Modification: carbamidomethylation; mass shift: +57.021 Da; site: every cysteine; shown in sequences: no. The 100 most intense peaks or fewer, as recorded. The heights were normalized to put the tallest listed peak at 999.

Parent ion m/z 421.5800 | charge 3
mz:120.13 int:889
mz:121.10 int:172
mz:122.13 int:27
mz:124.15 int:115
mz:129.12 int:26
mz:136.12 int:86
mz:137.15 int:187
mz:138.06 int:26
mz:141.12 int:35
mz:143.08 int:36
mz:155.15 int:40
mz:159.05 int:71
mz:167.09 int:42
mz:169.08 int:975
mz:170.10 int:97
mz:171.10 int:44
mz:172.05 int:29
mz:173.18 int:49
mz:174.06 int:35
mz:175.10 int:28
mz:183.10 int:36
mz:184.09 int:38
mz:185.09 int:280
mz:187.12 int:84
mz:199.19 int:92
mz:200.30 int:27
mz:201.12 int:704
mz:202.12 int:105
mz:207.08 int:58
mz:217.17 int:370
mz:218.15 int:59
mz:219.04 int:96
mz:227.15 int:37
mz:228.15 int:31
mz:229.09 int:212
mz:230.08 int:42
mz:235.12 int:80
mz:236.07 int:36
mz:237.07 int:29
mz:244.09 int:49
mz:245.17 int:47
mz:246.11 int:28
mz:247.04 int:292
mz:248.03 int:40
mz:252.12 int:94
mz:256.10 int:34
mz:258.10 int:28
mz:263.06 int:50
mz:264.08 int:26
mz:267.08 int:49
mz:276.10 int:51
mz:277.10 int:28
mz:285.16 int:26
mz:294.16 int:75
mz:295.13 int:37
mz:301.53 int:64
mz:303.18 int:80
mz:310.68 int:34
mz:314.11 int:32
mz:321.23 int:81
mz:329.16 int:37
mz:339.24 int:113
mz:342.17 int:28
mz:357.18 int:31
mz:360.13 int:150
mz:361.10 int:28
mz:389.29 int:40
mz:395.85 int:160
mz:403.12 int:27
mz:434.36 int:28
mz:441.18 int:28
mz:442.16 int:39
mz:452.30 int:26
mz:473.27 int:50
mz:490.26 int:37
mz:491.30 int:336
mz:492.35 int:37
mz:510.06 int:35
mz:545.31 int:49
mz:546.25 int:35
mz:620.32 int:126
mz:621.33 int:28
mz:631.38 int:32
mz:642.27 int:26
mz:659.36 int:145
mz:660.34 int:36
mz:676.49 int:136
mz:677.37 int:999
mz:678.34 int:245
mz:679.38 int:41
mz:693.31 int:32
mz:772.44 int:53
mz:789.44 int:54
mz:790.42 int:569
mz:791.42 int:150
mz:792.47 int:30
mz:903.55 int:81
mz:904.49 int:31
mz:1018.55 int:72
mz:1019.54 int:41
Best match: LMDLLGEGLK[Label:13C(6)15N(2)]R[Label:13C(6)15N(4)], probability 0.99
Modifications: a heavy SILAC label on K10 and a heavy SILAC label on R11
Elemental formula: C42[13C]12H97N9[15N]6O16S
Calculated mass: 1261.7183 Da
Intensity explained: 39%
Bond coverage: 9 of 10
From protein: Arginine--tRNA ligase, cytoplasmic (RARS1, P54136)
Species: Homo sapiens
Observed mass: 1261.718 Da
Explained peaks: 167.09 = y1-H2O, 185.09 = y1, 217.17 = a2, 303.18 = y2-H2O, 310.68 = y5^2, 321.23 = y2, 339.24 = y6^2, 360.13 = b3, 361.10 = b3 isotope, 395.85 = y7^2, 434.36 = y3, 452.30 = y8^2, 491.30 = y4, 492.35 = y4 isotope, 620.32 = y5, 621.33 = y5 isotope, 659.36 = y6-H2O, 677.37 = y6, 678.34 = y6 isotope, 790.42 = y7, 791.42 = y7 isotope, 903.55 = y8, 904.49 = y8 isotope, 1018.55 = y9, 1019.54 = y9 isotope

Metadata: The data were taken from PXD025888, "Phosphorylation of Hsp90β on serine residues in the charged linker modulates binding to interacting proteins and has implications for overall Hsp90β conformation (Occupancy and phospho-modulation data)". In terms of species, the sample is from Homo sapiens. The data come from Orbitrap Fusion. MS2 resolution: low (0.5 m/z tolerance).